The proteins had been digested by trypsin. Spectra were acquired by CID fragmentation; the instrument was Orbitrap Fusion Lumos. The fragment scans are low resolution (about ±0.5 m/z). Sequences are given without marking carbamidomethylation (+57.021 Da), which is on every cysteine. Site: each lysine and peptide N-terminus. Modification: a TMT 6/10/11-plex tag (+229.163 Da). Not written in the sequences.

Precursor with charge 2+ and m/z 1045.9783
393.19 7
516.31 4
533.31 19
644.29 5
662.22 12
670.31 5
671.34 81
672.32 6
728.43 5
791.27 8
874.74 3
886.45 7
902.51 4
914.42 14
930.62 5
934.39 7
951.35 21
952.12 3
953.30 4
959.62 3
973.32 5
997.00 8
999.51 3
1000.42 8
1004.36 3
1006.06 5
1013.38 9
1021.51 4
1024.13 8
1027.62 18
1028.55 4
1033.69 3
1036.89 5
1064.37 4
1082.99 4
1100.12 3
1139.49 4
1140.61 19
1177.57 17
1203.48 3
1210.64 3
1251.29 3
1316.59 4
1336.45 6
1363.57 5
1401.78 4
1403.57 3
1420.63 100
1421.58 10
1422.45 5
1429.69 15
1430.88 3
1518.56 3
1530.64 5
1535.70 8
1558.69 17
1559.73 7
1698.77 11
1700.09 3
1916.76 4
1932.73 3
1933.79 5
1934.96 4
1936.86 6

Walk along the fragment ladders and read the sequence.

The precursor at m/z 1045.9783 with charge 2+ has a neutral mass of 2089.942 Da.

Reading the y ions from the C-terminus, with water plus a proton (19.018) as the start:
y? 533.31: +514.29 = unidentified residues
y? 662.22: +128.91 = E
y? 791.27: +129.05 = E
y? 951.35: +160.08 = C(+57.02)
y? 1064.37: +113.02 = L/I
y? 1177.57: +113.20 = L/I
y? 1363.57: +186.00 = W
y? 1420.63: +57.06 = G
y? 1535.70: +115.07 = D
y? 1698.77: +163.07 = Y
The whole peptide (MH+) lies 392.18 above the last y ion, matching Y with the terminal +229.16

b series read N-terminus first; origin at a proton (1.007):
b1 393.19: +392.18 = Y with the terminal +229.16
b3 671.34: +278.15 = possibly D + Y, or F + M, or M + M(+15.99)
b4 728.43: +57.09 = G
b5 914.42: +185.99 = W
b6 1027.62: +113.20 = L/I
b7 1140.61: +112.99 = L/I
b9 1429.69: +289.08 = possibly C(+57.02) + E
b10 1558.69: +129.00 = E
b? 1916.76: +358.07 = unidentified residues
The gap from the last b ion to the whole peptide (MH+, less water) is 156.18, which corresponds to R

These steps get as far as YYDGWLLCEE<gap 358.07>R, leaving the gaps open. Any L could be I.

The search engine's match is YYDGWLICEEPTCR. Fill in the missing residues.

Gap 358.07 -> PTC[Carbamidomethyl] (358.131)
The whole peptide comes to 2089.944 Da, against 2089.942 measured.

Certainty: confident
Fragment ions:
* 393.19 = b1
* 516.31 = y4-NH3
* 533.31 = y4
* 644.29 = y5-H2O
* 662.22 = y5
* 671.34 = b3
* 672.32 = b3 13C
* 728.43 = b4
* 791.27 = y6
* 886.45 = a5
* 914.42 = b5
* 934.39 = y7-NH3
* 951.35 = y7
* 999.51 = a6
* 1027.62 = b6
* 1028.55 = b6 13C
* 1064.37 = y8
* 1140.61 = b7
* 1177.57 = y9
* 1363.57 = y10
* 1401.78 = a9
* 1403.57 = y11-NH3
* 1420.63 = y11
* 1421.58 = y11 13C
* 1429.69 = b9
* 1430.88 = b9 13C
* 1518.56 = y12-NH3
* 1530.64 = a10
* 1535.70 = y12
* 1558.69 = b10
* 1559.73 = b10 13C
* 1698.77 = y13
* 1916.76 = b13